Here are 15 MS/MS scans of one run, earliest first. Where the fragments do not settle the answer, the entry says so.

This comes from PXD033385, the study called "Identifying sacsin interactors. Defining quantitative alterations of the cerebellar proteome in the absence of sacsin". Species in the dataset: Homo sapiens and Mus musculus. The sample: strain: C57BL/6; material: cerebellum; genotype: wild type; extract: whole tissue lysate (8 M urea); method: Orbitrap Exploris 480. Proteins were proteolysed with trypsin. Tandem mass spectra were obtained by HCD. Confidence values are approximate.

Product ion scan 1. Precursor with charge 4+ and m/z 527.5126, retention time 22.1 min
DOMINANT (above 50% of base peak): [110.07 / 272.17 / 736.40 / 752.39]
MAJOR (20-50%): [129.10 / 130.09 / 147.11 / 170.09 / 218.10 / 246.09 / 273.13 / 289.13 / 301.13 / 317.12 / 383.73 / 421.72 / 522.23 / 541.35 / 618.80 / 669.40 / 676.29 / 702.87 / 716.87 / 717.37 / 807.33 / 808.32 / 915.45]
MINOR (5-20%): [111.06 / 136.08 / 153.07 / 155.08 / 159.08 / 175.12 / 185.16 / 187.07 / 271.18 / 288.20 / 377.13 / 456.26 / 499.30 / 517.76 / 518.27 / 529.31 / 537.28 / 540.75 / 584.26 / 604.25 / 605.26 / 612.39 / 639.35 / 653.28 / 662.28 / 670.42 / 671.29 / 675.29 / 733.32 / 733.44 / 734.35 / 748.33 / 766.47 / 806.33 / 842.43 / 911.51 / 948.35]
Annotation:
ion	m/z
y1 +R	175.12
y5	541.35
y5²⁺	271.18
y6 +A	612.39
y7 +G	669.40
y8 +P	766.47
y8²⁺	383.73
b2 +DA	187.07
b11²⁺	540.75
b12²⁺ +S	584.26
b14²⁺ +SS	671.29
b16²⁺ +PG	748.33
b14-H2O²⁺	662.28
a2	159.08
imm H	110.07
Ranking:
1) DASPGRGSHSQSSSPGALT[-18.0106]LGR (35%)

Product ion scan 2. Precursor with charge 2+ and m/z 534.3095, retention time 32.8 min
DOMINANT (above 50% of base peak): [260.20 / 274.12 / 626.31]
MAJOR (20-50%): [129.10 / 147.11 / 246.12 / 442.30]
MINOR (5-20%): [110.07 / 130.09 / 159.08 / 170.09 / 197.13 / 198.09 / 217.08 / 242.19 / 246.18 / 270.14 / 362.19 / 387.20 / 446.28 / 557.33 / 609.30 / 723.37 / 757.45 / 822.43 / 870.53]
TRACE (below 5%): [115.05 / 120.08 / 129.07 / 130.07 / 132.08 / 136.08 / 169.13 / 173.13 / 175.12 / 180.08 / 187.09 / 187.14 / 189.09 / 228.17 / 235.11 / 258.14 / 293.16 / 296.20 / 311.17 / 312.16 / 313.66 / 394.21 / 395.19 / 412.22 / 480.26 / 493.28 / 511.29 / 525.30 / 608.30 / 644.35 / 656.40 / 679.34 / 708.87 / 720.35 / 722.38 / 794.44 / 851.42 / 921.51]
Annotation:
ion	m/z
y1 +K	147.11
y2 +V	246.18
y4 +PV	442.30
y5 +D	557.33
y6 +V	656.40
y7 +T	757.45
y8 +L	870.53
b2 +QS[-18.0106]	198.09
b3 +L	311.17
b4 +T	412.22
b5 +V	511.29
b6 +D	626.31
b7 +P	723.37
b8 +V	822.43
b9 +V	921.51
y1-H2O	129.10
y1-NH3	130.09
y2-H2O	228.17
b2-H2O	180.08
b3-H2O	293.16
b4-H2O	394.21
b4-NH3	395.19
b5-H2O	493.28
b6-H2O	608.30
a2	170.09
a8	794.44
precursor-H2O²⁺	525.30
int. PV-CO	169.13
int. PV	197.13
int. PVV	296.20
int. VDP	312.16
Ranking:
1) QS[-18.0106]LTVDPVVK (90%)
PTMs: dehydration on S2
Bonds covered: 8 of 9
From protein: Heat shock 70 kDa protein 4 (Hspa4, Q61316)

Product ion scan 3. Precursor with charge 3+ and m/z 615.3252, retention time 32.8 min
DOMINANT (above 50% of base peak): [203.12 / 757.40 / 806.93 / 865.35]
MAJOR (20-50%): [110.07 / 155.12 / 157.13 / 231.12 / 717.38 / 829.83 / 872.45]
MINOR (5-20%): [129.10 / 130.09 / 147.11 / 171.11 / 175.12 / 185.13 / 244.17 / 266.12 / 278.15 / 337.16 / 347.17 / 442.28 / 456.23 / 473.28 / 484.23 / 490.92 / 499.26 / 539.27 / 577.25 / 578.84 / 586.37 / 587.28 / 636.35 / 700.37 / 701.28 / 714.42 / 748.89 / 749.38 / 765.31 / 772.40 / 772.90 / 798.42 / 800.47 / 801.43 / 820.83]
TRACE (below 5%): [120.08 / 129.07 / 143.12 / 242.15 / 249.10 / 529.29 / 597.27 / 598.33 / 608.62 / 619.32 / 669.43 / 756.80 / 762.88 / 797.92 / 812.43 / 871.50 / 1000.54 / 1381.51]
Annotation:
ion	m/z
y1 +R	175.12
y4 +NAL	473.28
y5 +I	586.37
y6 +Q	714.42
y11²⁺	636.35
y12²⁺ +Q	700.37
y13²⁺ +N	757.40
y14²⁺ +V	806.93
y15²⁺ +M	872.45
b2 +VM	231.12
y14-H2O²⁺	797.92
y14-NH3²⁺	798.42
a2	203.12
int. AL-CO	157.13
int. AL	185.13
int. QI	242.15
Ranking:
1) VMVNQDRASQQINALR via the M+1 peak (99%)
PTMs: none
Bonds covered: 9 of 15

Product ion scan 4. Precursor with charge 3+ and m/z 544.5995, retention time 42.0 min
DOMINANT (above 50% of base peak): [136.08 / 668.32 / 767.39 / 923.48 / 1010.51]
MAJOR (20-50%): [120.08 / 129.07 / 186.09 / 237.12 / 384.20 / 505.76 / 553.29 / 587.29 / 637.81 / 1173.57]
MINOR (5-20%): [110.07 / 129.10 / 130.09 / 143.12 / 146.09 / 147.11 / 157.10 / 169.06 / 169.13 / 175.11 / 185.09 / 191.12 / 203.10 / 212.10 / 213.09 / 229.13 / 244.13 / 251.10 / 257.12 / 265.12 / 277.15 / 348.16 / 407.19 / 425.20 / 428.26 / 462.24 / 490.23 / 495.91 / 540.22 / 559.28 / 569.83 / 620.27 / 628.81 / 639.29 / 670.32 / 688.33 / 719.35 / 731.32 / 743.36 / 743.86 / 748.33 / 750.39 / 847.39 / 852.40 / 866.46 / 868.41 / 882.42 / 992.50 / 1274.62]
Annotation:
ion	m/z
y1 +K	147.11
y4 +CFR	553.29
y4²⁺	277.15
y5 +D	668.32
y6 +V	767.39
y6²⁺	384.20
y7 +V	866.46
y8 +G	923.48
y8²⁺	462.24
y9 +S	1010.51
y9²⁺	505.76
y10 +Y	1173.57
y10²⁺	587.29
y11 +T	1274.62
y11²⁺	637.81
y12²⁺ +T	688.33
b2 +AG	129.07
b3 +Q	257.12
y1-H2O	129.10
y1-NH3	130.09
y9-H2O	992.50
y11-H2O²⁺	628.81
y13-H2O²⁺	743.36
y13-NH3²⁺	743.86
b9-H2O	847.39
a3	229.13
int. GV	157.10
int. TT-CO	175.11
int. TT-H2O	185.09
int. GQ	186.09
int. TT	203.10
int. TY-CO	237.12
int. SGV	244.13
int. YS	251.10
int. TY	265.12
int. YSGV	407.19
imm F	120.08
imm Y	136.08
Ranking:
1) AGQTTYSGVVDCFRK (99%)
PTMs: none
Bonds covered: 11 of 14
From protein: Electrogenic aspartate/glutamate antiporter SLC25A12, mitochondrial (Slc25a12, Q8BH59)

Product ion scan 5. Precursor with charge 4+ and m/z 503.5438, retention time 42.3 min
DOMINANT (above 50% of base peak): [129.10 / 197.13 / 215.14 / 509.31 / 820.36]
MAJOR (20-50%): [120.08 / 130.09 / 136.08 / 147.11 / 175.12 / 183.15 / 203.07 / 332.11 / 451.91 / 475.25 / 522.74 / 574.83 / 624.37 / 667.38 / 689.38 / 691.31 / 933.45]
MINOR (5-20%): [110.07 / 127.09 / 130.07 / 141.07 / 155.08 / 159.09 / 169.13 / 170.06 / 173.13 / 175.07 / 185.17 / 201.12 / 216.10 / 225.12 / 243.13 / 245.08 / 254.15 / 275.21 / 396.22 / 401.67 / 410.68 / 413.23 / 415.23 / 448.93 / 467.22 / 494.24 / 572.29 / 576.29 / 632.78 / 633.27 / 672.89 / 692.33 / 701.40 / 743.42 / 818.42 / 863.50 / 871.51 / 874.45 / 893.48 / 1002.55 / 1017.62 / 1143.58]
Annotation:
ion	m/z
y1 +K	147.11
y2 +K	275.21
y8	1017.62
y8²⁺	509.31
y9²⁺ +M	574.83
y10²⁺ +V	624.37
y11²⁺ +P	672.89
y11³⁺	448.93
y12²⁺ +G	701.40
b7	667.38
b9 +PV	863.50
y1-H2O	129.10
y1-NH3	130.09
b4-H2O	396.22
int. LT[-18.0106]G	254.15
int. PIRNVY	743.42
imm Y	136.08
Ranking:
1) LATQLT[-18.0106]GPVMPIRNVYKK (40%)

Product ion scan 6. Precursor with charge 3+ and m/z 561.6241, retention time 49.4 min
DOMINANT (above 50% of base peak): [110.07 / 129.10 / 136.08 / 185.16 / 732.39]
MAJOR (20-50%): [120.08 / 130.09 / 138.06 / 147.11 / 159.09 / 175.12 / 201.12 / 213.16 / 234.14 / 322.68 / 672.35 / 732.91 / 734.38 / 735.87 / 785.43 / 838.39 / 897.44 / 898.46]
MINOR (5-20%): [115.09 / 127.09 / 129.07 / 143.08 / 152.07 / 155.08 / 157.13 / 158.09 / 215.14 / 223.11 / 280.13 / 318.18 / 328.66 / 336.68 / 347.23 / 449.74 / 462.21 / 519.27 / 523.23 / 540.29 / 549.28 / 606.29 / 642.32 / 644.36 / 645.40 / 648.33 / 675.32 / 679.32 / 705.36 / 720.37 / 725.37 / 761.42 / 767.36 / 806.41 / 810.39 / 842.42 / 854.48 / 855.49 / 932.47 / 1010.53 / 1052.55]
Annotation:
ion	m/z
y1 +K	147.11
y2 +S	234.14
y3 +L	347.23
y6 +SNW	734.38
y7 +Y	897.44
y8 +L	1010.53
y12²⁺	732.39
b4	462.21
b5²⁺ +P	280.13
b6 +I	672.35
b6²⁺	336.68
b7 +L	785.43
y1-H2O	129.10
y1-NH3	130.09
b2-CH4SO	155.08
a6	644.36
imm Y	136.08
imm W	159.09
Ranking:
1) AM[+15.9949]SRPILYSNWLSK via the M+1 peak (90%)
PTMs: oxidation on M2
Bonds covered: 9 of 13

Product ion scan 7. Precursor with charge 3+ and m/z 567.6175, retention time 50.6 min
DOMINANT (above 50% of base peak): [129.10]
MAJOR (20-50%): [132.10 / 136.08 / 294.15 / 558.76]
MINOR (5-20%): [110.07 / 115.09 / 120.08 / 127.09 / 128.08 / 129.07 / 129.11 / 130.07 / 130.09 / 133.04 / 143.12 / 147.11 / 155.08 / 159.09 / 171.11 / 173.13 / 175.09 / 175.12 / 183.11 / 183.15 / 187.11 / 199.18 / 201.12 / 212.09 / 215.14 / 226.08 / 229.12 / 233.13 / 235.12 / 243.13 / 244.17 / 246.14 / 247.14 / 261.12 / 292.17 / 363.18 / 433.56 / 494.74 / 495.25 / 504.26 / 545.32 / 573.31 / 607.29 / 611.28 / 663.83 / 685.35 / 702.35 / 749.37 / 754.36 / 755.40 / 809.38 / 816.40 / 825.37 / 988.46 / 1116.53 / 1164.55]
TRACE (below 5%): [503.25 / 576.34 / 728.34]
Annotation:
ion	m/z
y1 +L	132.10
y2 +N	246.14
b2 +KY	292.17
b5 +PYW[+15.9949]	754.36
b7 +PH	988.46
b7²⁺	494.74
b8 +Q	1116.53
b8²⁺	558.76
b9²⁺ +P	607.29
b10²⁺ +I	663.83
y2-NH3	229.12
int. PHQ	363.18
int. PHQPIE	702.35
int. PYW[+15.9949]PHQ	825.37
imm H	110.07
imm Y	136.08
imm W	159.09
Ranking:
1) KYPYW[+15.9949]PHQPIENL (55%)
2) KYP[+15.9949]YWPHQPIENL (15%)
The fragments leave the site open.

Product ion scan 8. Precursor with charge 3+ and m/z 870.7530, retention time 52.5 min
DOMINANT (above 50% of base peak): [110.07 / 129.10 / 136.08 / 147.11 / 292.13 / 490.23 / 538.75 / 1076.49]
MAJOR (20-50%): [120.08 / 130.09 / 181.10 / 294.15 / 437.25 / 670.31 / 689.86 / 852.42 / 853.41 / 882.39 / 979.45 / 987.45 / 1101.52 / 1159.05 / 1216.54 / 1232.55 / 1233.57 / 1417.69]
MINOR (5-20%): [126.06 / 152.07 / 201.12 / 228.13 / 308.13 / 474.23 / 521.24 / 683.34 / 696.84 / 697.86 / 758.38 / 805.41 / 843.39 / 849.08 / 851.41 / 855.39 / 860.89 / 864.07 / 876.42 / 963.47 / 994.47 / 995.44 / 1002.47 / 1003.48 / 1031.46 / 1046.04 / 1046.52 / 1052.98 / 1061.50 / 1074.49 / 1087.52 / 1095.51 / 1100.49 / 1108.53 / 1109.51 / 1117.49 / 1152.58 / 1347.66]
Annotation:
ion	m/z
y1 +K	147.11
y2 +M[+15.9949]	294.15
y11²⁺	697.86
b2 +YQ	292.13
b9	1101.52
b10 +D	1216.54
b17²⁺	1052.98
b18²⁺ +L	1109.51
b19²⁺ +V	1159.05
y1-H2O	129.10
y1-NH3	130.09
y16-H2O²⁺	994.47
b4-H2O	474.23
b7-H2O	853.41
b16-H2O²⁺	987.45
imm H	110.07
imm Y	136.08
Ranking:
1) YQLSIHETEDP[+15.9949]NDNRYLLVM[+15.9949]K (20%)
2) YQLSIH[+15.9949]ETEDPNDNRYLLVM[+15.9949]K (15%)
The fragments leave the site open.

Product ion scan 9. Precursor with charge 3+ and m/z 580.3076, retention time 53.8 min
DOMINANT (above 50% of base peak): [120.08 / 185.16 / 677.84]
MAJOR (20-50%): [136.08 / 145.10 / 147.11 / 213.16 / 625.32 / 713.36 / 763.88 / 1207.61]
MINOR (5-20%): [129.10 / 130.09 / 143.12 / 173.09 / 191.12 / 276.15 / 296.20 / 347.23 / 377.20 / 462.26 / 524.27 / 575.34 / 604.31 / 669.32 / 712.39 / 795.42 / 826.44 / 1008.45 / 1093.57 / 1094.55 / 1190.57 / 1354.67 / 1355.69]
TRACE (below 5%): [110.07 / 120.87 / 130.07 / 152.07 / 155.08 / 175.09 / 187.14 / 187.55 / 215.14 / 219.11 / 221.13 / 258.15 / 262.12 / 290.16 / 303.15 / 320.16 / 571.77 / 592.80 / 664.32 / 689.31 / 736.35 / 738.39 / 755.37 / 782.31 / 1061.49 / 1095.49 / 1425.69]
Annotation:
ion	m/z
y1 +K	147.11
y3 +SL	347.23
y4 +D	462.26
y5 +L	575.34
y6 +H	712.39
y7 +N	826.44
y10 +D[-18.0106]GL	1093.57
y11 +N	1207.61
y11²⁺	604.31
y12 +F	1354.67
y12²⁺	677.84
y13 +A	1425.69
y13²⁺	713.36
y14²⁺ +T	763.88
b2 +VI	213.16
y1-H2O	129.10
y1-NH3	130.09
y11-NH3	1190.57
y12-NH3²⁺	669.32
y14-NH3²⁺	755.37
b3-H2O	296.20
a2	185.16
int. TA-CO	145.10
int. TA-H2O	155.08
int. TA	173.09
int. IT-CO	187.14
int. AF-CO	191.12
int. IT	215.14
int. AF	219.11
int. FN	262.12
int. TAF	320.16
imm H	110.07
imm F	120.08
Ranking:
1) VITAFND[-18.0106]GLNHLDSLK (85%)
PTMs: dehydration on D7
Bonds covered: 11 of 15

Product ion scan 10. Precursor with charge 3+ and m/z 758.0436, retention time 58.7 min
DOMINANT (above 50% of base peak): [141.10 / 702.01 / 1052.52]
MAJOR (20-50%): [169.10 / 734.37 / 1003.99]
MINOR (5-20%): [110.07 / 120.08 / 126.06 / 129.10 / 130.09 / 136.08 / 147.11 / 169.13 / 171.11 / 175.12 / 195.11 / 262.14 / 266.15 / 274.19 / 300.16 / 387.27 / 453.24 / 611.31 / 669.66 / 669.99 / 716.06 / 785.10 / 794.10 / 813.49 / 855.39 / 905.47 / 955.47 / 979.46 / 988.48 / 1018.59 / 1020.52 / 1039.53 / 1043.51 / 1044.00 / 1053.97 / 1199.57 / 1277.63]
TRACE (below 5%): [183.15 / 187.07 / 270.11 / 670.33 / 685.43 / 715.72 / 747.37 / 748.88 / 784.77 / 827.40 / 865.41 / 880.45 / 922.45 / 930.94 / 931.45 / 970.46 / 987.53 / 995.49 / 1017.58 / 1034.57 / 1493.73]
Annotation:
ion	m/z
y1 +K	147.11
y2 +D	262.14
y8	905.47
y8²⁺	453.24
y12	1277.63
y14 +CI	1493.73
y14²⁺	747.37
y16²⁺ +TD	855.39
y18²⁺ +SL	955.47
y19²⁺ +P	1003.99
y19³⁺	669.66
y20³⁺ +P	702.01
y21³⁺ +P	734.37
b2 +AP	169.10
b3 +P	266.15
b10	995.49
b11 +G	1052.52
y1-H2O	129.10
y1-NH3	130.09
y20-H2O²⁺	1043.51
y20-NH3²⁺	1044.00
a2	141.10
int. IG	171.11
int. PP	195.11
int. PPSLTD	611.31
Ranking:
1) APPPSLTDCIGTVDSRAESIDK (99%)
PTMs: none
Bonds covered: 11 of 21

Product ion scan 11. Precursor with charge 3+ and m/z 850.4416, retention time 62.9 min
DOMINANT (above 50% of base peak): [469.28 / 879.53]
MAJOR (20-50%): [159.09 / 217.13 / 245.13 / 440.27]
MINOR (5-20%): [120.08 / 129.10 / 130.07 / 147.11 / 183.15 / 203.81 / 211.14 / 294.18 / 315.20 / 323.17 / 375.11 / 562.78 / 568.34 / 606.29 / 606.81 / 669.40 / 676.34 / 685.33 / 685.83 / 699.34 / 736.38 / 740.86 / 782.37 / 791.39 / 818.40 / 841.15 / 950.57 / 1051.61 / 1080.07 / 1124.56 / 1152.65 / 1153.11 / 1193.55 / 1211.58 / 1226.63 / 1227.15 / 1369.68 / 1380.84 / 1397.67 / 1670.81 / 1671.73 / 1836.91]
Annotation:
ion	m/z
y1 +K	147.11
y3 +PA	315.20
y5 +PG	469.28
y6 +V	568.34
y7 +T	669.40
y9 +PI	879.53
y9²⁺	440.27
y10 +A	950.57
y11 +T	1051.61
y12 +T	1152.65
y21²⁺	1153.11
y22²⁺ +F	1226.63
b2 +PF	245.13
b6	736.38
b9 +PYQ	1124.56
b9²⁺	562.78
b10 +S	1211.58
b10²⁺	606.29
b11 +W	1397.67
b11²⁺	699.34
b14 +TTA	1670.81
y1-H2O	129.10
b12-H2O²⁺	740.86
b13-H2O²⁺	791.39
a2	217.13
int. PI-CO	183.15
int. PI	211.14
int. PGPA	323.17
imm F	120.08
imm W	159.09
Ranking:
1) PFFSTRPYQSWTTAPITVPGPAK (99%)
PTMs: none
Bonds covered: 14 of 22

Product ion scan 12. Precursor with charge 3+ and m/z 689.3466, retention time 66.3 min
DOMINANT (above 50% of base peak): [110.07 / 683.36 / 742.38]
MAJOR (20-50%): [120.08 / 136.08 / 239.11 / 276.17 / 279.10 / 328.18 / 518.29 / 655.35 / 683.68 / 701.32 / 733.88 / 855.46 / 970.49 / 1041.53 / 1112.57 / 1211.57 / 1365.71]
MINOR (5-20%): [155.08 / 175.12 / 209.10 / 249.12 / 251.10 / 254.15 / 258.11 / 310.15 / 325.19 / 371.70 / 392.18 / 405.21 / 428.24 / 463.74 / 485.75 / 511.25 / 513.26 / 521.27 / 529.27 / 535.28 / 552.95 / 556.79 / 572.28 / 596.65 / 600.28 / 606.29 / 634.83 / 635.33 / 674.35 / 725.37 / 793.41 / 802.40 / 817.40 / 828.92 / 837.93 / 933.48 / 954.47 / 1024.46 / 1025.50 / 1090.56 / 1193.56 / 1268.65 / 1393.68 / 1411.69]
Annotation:
ion	m/z
y1 +R	175.12
y2 +T	276.17
y3 +E	405.21
y4 +I	518.29
y5 +H	655.35
y5²⁺	328.18
y6 +S	742.38
y6²⁺	371.70
y7 +L	855.46
y7²⁺	428.24
y8 +D	970.49
y8²⁺	485.75
y9 +A	1041.53
y9²⁺	521.27
y10 +A	1112.57
y10²⁺	556.79
y12 +GV	1268.65
y12²⁺	634.83
y13 +P	1365.71
y13²⁺	683.36
y14²⁺ +T	733.88
y16²⁺ +AH	837.93
y17³⁺ +I	596.65
b2 +YD	279.10
b3 +I	392.18
b5 +AH	600.28
b6 +T	701.32
b9 +PGV	954.47
b10 +A	1025.50
b10²⁺	513.26
b12 +AD	1211.57
b12²⁺	606.29
b14 +LS	1411.69
y13-H2O²⁺	674.35
y14-NH3²⁺	725.37
y15-H2O²⁺	793.41
y16-H2O²⁺	828.92
b12-H2O	1193.56
b14-H2O	1393.68
a2	251.10
a5	572.28
int. PG	155.08
int. AH	209.10
int. HT	239.11
int. PGV	254.15
int. AAD	258.11
int. AHT	310.15
int. PGVA	325.19
int. PGVAAD	511.25
imm H	110.07
imm Y	136.08
y12²⁺ isotope	635.33
Ranking:
1) YDIAHTPGVAADLSHIETR (99%)
PTMs: none
Bonds covered: 15 of 18
From protein: Malate dehydrogenase, mitochondrial (Mdh2, P08249)

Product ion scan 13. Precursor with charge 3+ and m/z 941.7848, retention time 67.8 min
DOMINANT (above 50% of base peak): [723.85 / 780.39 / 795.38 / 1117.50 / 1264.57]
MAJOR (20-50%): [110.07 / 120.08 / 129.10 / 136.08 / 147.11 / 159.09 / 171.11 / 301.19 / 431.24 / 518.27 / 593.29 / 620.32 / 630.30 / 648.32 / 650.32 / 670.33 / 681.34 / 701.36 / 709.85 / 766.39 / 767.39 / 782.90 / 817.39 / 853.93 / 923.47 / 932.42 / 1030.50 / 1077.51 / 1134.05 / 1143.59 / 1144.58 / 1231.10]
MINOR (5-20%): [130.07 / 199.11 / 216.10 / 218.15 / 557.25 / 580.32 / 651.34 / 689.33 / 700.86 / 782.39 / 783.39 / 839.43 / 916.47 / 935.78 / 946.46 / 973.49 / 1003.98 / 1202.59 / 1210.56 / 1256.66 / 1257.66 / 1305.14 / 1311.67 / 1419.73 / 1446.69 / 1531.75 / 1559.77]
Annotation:
ion	m/z
y1 +K	147.11
y2 +A	218.15
y4 +NW	518.27
y6 +GN	689.33
y9 +S[+27.9949]GA	932.42
y11 +GQ	1117.50
y12 +F	1264.57
y19²⁺	1077.51
y20²⁺ +L	1134.05
y21²⁺ +H	1202.59
y22²⁺ +G	1231.10
b3 +SGA	216.10
b6 +FGH	557.25
b7 +L	670.33
b8 +F	817.39
b9 +R	973.49
b11²⁺ +PD	593.29
b12²⁺ +N	650.32
b13 +F	1446.69
b13²⁺	723.85
b14 +I	1559.77
b14²⁺	780.39
b15²⁺ +F	853.93
b17²⁺ +GQ	946.46
b18²⁺ +S[+27.9949]	1003.98
b23²⁺	1210.56
y1-H2O	129.10
precursor-H2O³⁺	935.78
imm H	110.07
imm F	120.08
imm W	159.09
Ranking:
1) SGAFGHLFRPDNFIFGQS[+27.9949]GAGNNWAK (90%)
PTMs: formylation on S18
Bonds covered: 19 of 25

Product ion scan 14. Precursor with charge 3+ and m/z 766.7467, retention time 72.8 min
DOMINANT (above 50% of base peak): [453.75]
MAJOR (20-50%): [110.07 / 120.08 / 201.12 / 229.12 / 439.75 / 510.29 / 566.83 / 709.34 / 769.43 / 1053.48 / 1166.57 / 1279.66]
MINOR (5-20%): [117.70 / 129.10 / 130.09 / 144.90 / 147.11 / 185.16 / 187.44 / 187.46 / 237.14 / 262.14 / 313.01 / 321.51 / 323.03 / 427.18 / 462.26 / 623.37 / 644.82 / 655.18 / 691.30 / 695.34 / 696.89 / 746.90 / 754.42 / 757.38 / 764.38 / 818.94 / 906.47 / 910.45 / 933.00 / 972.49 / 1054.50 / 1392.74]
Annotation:
ion	m/z
y1 +K	147.11
y9	1053.48
y10 +I	1166.57
y11 +I	1279.66
y12 +I	1392.74
b8	769.43
b9²⁺ +H	453.75
b10²⁺ +I	510.29
b11²⁺ +I	566.83
b12²⁺ +I	623.37
b14²⁺ +FD	754.42
b15²⁺ +E	818.94
b17²⁺ +ID	933.00
y1-H2O	129.10
y1-NH3	130.09
int. ID-CO	201.12
int. ID	229.12
imm H	110.07
imm F	120.08
Ranking:
1) RLGANSGLHIIIFDEIDAICK (90%)
PTMs: none
Bonds covered: 9 of 20

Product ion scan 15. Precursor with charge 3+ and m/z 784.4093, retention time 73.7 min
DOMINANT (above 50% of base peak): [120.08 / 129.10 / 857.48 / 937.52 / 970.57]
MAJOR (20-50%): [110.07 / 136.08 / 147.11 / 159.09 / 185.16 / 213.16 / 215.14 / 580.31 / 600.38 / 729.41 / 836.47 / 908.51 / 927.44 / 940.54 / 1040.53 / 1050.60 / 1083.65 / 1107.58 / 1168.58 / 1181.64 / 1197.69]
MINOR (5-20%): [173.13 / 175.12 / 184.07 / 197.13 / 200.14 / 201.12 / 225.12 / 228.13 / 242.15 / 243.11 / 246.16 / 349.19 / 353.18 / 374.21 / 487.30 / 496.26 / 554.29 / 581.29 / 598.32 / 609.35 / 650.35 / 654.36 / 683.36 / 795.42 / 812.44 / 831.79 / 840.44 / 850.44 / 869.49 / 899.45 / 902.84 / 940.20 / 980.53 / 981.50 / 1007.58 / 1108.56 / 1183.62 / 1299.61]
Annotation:
ion	m/z
y1 +K	147.11
y3 +AM	349.19
y4 +F	496.26
y5 +L	609.35
y7 +NI	836.47
y8 +T	937.52
y9 +L	1050.60
y10 +M	1181.64
b7	683.36
b9 +ED	927.44
b10 +L	1040.53
b11 +Q	1168.58
b12 +M	1299.61
y1-H2O	129.10
imm F	120.08
Ranking:
1) KSSPPSVEDLQMLTNILFAMK via the M+2 peak (99%)
PTMs: none
Bonds covered: 11 of 20
From protein: Fasciculation and elongation protein zeta-1 (Fez1, Q8K0X8)